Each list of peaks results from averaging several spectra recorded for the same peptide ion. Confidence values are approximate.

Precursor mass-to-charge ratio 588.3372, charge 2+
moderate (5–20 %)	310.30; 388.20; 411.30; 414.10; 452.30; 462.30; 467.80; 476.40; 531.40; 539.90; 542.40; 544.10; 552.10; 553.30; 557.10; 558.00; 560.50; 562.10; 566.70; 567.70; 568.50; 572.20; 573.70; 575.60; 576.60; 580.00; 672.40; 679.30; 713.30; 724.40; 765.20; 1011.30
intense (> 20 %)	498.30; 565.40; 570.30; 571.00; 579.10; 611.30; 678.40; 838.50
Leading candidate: Q(-17.03)IINLLSTYK [confident, 99%]
PTMs: cyclisation to pyroglutamate on Q1
Chemical formula: C55H90N12O16
Intensity explained: 55%
Bond coverage: 6 of 9
Protein: Replication factor C subunit 1 (rfc1, O60182)
Taxon: Schizosaccharomyces pombe
Residues the ladder does not order: Q1-I2, T8-K10
Peak annotations: 411.30 (y3), 498.30 (y4), 611.30 (y5), 724.40 (y6), 838.50 (y7), 476.40 (y8(2+)), 452.30 (b4), 565.40 (b5), 678.40 (b6), 310.30 (y2 or a3), 579.10 (precursor-H2O(2+)), 679.30 (b6 iso1)

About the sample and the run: Species: Schizosaccharomyces pombe. Which fragmentation method? CID. Fragment tolerance: 0.5 m/z.